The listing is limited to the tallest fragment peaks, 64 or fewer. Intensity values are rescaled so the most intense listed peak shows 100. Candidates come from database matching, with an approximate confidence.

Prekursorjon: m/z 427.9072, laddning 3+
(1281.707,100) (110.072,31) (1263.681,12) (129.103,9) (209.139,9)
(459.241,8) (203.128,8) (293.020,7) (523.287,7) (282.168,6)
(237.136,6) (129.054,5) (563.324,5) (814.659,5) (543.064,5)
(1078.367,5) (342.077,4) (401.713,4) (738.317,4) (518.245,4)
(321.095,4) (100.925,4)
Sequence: HVKPQEYKPR
Probability correct: 0.90
Other candidates: none close
PTMs: none
Elemental formula: C58H92N18O15
Precursor mass error: +0.6 ppm
Explained intensity: 28%
Source protein: Gelsolin-like domain-containing protein (NEMVEDRAFT_v1g158484, A7RGV0)
Residues: 158-167
Protein's organism: Nematostella vectensis
Ion assignments:
m/z 110.07: imm(H)
m/z 209.14: a2
m/z 459.24: y7++
m/z 523.29: y8++
m/z 282.17: y4++
m/z 563.32: y4
m/z 401.71: y6-H2O++

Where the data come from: Sample: Nematostella vectensis. Proteins were subjected to digestion with trypsin. The data come from Q Exactive. These are deconvoluted peaks, so an ion of higher charge, the precursor included, can appear at its 1+ m/z.